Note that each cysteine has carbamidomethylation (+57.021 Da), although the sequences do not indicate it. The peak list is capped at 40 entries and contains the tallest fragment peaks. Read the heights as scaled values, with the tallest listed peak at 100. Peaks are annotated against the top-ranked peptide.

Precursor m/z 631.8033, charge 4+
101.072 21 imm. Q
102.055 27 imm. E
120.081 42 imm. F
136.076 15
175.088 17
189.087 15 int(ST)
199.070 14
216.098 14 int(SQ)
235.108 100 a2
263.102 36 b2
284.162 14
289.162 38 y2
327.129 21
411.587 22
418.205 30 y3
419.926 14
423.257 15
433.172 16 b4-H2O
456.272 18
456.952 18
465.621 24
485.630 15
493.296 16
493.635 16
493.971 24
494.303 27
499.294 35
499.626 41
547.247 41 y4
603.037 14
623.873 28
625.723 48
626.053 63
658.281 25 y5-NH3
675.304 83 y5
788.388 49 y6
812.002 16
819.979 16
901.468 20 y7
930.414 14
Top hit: DFSTLESQLQDTQELLQEENR isolated at M+1
ID confidence: probable, 90%
Chemical formula: C105H167N29O43
Share of listed intensity explained: 49%
Backbone bonds with an ion: 7 of 20
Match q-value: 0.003
Source protein: Myosin-9 (PAL_GLEAN10015410, L5KG11)
Precursor neutral mass: 2523.184 Da (M+1 peak)
Residues whose order the peaks leave open: D1-F2, S3-E14, N20-R21

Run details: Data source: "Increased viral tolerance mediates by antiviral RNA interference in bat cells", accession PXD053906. Taxonomy: Pteropus alecto. Sample conditions: strain: PaKi (bat kidney cell line); material: cell lysate immunoprecipitate; treatment: Sindbis virus (SINV-GFP) infection; dose: MOI 0.5; time: 24 h post infection; extract: J2 anti-dsRNA antibody pull-down. Enzyme: trypsin. Acquisition: HCD on Q Exactive HF.